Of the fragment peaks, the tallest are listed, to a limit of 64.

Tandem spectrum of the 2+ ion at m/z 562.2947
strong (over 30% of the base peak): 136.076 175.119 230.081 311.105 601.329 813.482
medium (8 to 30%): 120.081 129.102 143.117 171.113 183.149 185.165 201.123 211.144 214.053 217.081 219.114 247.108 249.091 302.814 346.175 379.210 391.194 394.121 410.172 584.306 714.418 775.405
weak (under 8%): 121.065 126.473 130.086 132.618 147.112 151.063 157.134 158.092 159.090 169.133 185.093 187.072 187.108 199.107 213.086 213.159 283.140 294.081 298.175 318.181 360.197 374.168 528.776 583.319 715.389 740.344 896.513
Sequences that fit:
* YM(+15.99)VIPISER (confidence 0.98)
Mods: oxidation on M2 | Elemental formula: C50H82N12O15S | Theoretical neutral mass: 1122.5743 Da | Mass error: +0.5 ppm | Share of listed intensity explained: 57% | Neutral mass: 1122.575 Da
Labelled peaks: imm Y 136.076, y1-NH3 158.092, y1 175.119, internal IP-CO 183.149, internal VI-CO 185.165, internal IS 201.123, internal IP 211.144, internal VI 213.159, internal SE 217.081, b2-CH4SO 247.108, internal PIS 298.175, b2 311.105, b3-CH4SO 346.175, internal M(+15.99)VI 360.197, y3-NH3 374.168, y3 391.194, b3 410.172, y5-H2O 583.319, y5-NH3 584.306, y5 601.329, y6 714.418, b6-H2O 715.389, y7 813.482, y8-CH4SO 896.513

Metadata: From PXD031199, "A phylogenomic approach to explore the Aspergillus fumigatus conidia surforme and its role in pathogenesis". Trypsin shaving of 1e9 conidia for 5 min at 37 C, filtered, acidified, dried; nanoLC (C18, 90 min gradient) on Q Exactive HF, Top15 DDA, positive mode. Sample conditions: material: conidial surface peptides (trypsin shaving); medium: potato dextrose agar. The peptides result from digestion with trypsin. Acquisition instrument: Q Exactive HF.